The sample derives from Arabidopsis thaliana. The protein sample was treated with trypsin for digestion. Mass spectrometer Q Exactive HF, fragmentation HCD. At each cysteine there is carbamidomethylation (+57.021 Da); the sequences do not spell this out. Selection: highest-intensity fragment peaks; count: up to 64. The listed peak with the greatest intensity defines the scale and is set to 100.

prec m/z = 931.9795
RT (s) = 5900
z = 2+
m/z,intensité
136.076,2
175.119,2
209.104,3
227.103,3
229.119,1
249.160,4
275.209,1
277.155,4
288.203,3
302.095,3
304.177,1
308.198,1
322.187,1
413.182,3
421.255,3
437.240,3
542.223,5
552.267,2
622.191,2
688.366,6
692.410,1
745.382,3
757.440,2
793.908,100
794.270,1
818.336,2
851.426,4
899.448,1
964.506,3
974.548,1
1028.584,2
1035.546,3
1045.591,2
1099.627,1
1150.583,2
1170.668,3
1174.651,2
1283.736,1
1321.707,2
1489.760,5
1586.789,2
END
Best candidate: YLPPLEDALYPSSELR (prob. 0.99)
Elemental formula: C86H131N19O27; Theoretical neutral mass: 1861.9462 Da; Error: -0.9 ppm; Share of listed intensity explained: 76%; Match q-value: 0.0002; Order not fixed by the main ion series: Y1-L2, P4-E6, P11-E14
Peak labels:
136.076  immonium Y
175.119  y1+
249.160  a2+
277.155  b2+
288.203  y2+
308.198  int LPP
437.240  int PPLE
552.267  int PPLED
688.366  y6+
745.382  y13++
793.908  y14++
851.426  y7+
899.448  b8+
964.506  y8+
1035.546  y9+
1150.583  y10+
1489.760  y13+
1586.789  y14+